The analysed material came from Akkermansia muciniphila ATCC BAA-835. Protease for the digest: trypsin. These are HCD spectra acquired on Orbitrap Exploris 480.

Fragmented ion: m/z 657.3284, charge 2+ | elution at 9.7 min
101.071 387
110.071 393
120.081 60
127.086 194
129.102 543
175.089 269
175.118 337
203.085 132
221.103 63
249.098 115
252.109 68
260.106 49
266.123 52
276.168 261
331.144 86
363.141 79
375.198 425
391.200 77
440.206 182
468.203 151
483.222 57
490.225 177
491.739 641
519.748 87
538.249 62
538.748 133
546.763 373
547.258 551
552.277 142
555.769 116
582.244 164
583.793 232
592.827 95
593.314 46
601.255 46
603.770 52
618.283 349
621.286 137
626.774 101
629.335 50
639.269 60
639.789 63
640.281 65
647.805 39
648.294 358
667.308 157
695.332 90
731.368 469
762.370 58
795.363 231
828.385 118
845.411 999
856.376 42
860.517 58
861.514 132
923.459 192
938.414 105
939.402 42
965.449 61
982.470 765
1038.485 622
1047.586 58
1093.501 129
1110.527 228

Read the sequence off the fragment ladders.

Charge 2+ and m/z 657.3284 put the neutral mass of the precursor at 1312.642 Da.

y ions: C-terminus first, starting mass water plus a proton (19.018):
y1 175.118: +156.100 = R
y? 552.277: +377.159 = an open gap
y? 667.308: +115.031 = D
y? 795.363: +128.055 = Q
y? 923.459: +128.096 = K
Gap from the last y ion to MH+: 390.19 = an open gap

b series | from N-terminus | start H+ (1.007):
b2 276.168: +275.161 = perhaps F + K (order unknown)
b3 391.200: +115.032 = D
b? 762.370: +371.170 = an open gap
b? 1038.485: +276.115 = perhaps E + F (order unknown)
(MH+ - H2O) less the final b ion: 257.15 = perhaps E + K, or R + T (order unknown)

Between the cleavages of b 1038.485 and y 175.118, by the precursor mass: 101.05 = T

Reading, N- to C-terminus: <gap 275.161>DKQD<gap 276.115>TR (unresolved stretches are given as masses).

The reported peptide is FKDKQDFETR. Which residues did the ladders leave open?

Gap 275.161 -> FK (275.163)
Gap 276.115 -> FE (276.111)
Its calculated mass is 1312.641 Da, and the precursor gives 1312.642.

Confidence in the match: 0.99
Annotated peaks: 101.071 -> imm. Q, 120.081 -> imm. F, 175.118 -> y1, 276.168 -> b2, 391.200 -> b3, 519.748 -> b8(2+), 552.277 -> y4, 583.793 -> y9(2+), 629.335 -> b5-H2O, 667.308 -> y5, 762.370 -> b6, 795.363 -> y6, 923.459 -> y7, 1038.485 -> b8
Likely interfering peptide: AMQHNLQDAER, 2+, precursor 656.81. Ions: 203.085 -> b2, 331.144 -> b3, 375.198 -> y3, 468.203 -> b4, 490.225 -> y4, 582.244 -> b5, 618.283 -> y5, 695.332 -> b6, 731.368 -> y6, 845.411 -> y7, 938.414 -> b8, 982.470 -> y8, 1110.527 -> y9